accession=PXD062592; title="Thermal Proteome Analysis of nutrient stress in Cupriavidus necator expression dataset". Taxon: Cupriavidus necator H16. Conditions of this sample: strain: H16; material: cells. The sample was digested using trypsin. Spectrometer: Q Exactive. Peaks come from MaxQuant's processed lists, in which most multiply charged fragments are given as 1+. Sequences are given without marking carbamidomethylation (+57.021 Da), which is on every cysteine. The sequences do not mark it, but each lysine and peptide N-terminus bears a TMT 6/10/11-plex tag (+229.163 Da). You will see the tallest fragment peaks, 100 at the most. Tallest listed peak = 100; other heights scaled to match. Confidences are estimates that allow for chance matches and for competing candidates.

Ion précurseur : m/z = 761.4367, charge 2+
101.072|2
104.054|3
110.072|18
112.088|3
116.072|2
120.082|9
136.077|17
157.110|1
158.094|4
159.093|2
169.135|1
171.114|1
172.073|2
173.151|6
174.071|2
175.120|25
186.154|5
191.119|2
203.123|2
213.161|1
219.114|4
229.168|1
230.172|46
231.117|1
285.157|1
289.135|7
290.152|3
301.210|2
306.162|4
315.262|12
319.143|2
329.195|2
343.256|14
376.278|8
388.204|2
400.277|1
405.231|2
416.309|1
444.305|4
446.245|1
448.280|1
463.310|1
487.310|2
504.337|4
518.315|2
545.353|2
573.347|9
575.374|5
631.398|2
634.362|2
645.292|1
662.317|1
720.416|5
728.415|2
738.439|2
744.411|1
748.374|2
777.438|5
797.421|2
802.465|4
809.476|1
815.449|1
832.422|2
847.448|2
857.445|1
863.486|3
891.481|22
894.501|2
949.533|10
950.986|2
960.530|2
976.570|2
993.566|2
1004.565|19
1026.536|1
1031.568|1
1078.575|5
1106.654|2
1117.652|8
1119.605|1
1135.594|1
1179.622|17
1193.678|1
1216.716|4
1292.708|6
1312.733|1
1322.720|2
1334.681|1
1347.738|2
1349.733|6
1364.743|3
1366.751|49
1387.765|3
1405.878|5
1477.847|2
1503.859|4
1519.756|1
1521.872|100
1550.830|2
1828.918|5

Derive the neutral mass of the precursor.
Take the m/z, subtract 1.00728, multiply what remains by 2, and you get 1520.859 Da.

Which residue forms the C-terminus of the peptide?
Arginine, symbol R.

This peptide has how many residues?
Peptide length = 11 residues.

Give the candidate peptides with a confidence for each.
LTEFGNLLVMR
How sure: secure, 99%

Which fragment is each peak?
| m/z | ion |
|---|---|
| 104.054 | Imm-M |
| 112.088 | Imm-R-NH3 |
| 120.082 | Imm-F |
| 157.110 | y1-H2O |
| 158.094 | y1-NH3 |
| 175.120 | y1 |
| 230.172 | intact tag |
| 285.157 | int. GNL |
| 289.135 | y2-NH3 |
| 306.162 | y2 |
| 315.262 | a1 |
| 319.143 | int. FGN |
| 343.256 | b1 |
| 388.204 | y3-NH3 |
| 405.231 | y3 |
| 416.309 | a2 |
| 444.305 | b2 |
| 518.315 | y4 |
| 545.353 | a3 |
| 573.347 | b3 |
| 631.398 | y5 |
| 720.416 | b4 |
| 728.415 | y6-NH3 |
| 777.438 | b5 |
| 802.465 | y7 |
| 863.486 | a6 |
| 891.481 | b6 |
| 949.533 | y8 |
| 976.570 | a7 |
| 1004.565 | b7 |
| 1078.575 | y9 |
| 1117.652 | b8 |
| 1179.622 | y10 |
| 1216.716 | b9 |
| 1521.872 | precursor |

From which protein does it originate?
Histidinol-phosphate aminotransferase (hisC, Q0K688), residues 212 to 222.